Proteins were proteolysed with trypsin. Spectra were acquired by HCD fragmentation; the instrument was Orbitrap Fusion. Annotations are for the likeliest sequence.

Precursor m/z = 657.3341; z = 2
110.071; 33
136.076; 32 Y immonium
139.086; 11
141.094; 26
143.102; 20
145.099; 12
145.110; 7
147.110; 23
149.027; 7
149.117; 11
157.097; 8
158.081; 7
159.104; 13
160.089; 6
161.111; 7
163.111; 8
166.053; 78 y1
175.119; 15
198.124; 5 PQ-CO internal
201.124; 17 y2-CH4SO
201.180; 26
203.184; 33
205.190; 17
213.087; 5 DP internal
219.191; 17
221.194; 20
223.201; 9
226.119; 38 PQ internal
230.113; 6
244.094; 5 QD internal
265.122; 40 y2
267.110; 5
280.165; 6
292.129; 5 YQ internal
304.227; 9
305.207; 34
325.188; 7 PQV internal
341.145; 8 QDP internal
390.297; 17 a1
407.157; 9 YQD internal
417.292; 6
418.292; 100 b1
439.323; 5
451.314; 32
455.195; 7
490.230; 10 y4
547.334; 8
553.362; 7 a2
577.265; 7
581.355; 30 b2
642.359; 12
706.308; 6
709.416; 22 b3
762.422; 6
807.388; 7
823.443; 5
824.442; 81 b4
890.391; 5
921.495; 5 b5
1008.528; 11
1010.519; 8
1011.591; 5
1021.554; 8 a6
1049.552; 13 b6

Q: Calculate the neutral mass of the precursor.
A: Using (m/z − 1.00728) × 2, the mass is 1312.654 Da.

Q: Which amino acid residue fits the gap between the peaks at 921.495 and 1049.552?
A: The two peaks differ by 128.057; this matches glutamine (Q), residue mass 128.059.

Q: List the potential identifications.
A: (+304.21)-IYQDPQVM(+15.99)
Certainty: 0.99

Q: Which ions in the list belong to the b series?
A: b1, b2, b3, b4, b5 and b6.

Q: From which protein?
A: Phosphoglucomutase-1 (A0A480K2R3), residues 556 to 563 (shared; other genes: 13).

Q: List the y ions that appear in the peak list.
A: y1, y2 and y4.